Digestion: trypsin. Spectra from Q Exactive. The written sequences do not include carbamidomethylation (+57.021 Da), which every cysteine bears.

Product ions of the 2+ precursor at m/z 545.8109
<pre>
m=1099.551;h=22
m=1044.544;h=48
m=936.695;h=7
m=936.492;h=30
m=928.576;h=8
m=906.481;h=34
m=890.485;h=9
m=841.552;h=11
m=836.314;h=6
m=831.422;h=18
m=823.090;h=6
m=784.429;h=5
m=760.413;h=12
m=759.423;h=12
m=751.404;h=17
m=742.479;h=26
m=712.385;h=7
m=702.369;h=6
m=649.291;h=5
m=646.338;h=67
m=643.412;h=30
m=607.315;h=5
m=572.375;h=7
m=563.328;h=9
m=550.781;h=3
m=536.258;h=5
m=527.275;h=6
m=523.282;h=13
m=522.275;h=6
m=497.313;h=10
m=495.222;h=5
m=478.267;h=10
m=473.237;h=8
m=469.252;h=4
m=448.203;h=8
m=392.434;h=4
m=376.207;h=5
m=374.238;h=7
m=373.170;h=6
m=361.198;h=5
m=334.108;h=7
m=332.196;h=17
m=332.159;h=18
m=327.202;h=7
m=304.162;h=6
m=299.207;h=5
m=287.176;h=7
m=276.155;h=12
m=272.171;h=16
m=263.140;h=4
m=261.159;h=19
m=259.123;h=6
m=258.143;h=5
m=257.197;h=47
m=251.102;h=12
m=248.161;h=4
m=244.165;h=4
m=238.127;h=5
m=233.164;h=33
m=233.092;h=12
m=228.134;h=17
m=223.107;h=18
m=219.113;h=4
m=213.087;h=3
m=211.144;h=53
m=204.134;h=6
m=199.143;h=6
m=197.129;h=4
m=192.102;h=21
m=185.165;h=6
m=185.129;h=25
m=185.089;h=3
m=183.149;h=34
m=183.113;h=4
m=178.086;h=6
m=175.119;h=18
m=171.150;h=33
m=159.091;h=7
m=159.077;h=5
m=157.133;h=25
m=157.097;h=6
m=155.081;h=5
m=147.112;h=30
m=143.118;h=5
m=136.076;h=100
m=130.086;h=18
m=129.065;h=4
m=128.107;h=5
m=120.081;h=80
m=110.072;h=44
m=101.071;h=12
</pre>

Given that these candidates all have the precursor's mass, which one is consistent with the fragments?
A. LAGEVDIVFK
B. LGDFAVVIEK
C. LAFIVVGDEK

Select C (LAFIVVGDEK).

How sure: firm
Peak annotations: 120.081: immonium F, 130.086: y1-NH3, 147.112: y1, 157.133: a2, 185.129: b2, 258.143: y2-H2O, 276.155: y2, 332.196: b3, 373.170: y3-H2O, 448.203: y4, 643.412: b6, 646.338: y6, 759.423: y7